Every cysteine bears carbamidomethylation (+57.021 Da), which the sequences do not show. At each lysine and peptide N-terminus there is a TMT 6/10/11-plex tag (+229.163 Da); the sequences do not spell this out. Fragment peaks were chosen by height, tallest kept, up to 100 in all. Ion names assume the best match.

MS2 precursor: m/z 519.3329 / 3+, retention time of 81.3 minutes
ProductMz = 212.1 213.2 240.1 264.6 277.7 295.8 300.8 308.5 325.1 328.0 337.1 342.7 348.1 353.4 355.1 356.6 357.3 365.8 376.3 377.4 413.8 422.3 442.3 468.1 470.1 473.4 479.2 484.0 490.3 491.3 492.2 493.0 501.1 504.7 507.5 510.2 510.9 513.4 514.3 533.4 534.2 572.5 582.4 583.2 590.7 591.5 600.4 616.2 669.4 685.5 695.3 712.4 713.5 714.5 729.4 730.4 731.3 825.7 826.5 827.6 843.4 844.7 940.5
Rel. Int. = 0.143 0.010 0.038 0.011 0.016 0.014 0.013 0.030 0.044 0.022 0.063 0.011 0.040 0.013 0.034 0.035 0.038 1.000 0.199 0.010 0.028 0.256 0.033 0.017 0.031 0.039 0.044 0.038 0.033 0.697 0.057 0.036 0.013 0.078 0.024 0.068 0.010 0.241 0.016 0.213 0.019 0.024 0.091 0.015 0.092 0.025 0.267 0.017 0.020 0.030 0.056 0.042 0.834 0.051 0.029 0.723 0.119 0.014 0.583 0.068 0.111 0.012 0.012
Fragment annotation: 365.8: y5++, 713.5: b5, 730.4: y5, 491.3: y2, 826.5: b6, 600.4: b4, 422.3: y6++, 513.4: precursor-H2O+++, 533.4: b9++, 376.3: y1, 731.3: y5 iso1, 843.4: y6, 590.7: b10++ or y3, 827.6: b6 iso1, 492.2: y2 iso1, 714.5: b5 iso1, 484.0: b8++, 377.4: y1 iso1
Call: VIGTLLGT(-h2o)VDK
Confidence: 90%
Alternatives: none
Modifications: dehydration on T8 | Molecular formula: C66[13C]8H128N14[15N]2O19 | Matched intensity: 79% | Bonds covered: 6 of 10 | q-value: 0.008 | Neutral mass: 1554.977 Da | Order not shown by the fragments: V1-T4, G7-T8

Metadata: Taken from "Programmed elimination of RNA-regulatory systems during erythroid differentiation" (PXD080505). Organisms in this study: Homo sapiens and Mus musculus. Conditions of this sample: material: sorted blood reticulocytes; method: TMT multiplexed, SPS-MS3 with FAIMS; fraction: BPRP fraction 09. Cleaved with trypsin. Fragment ions were generated by CID. Expect fragment mass errors of up to 0.5 m/z.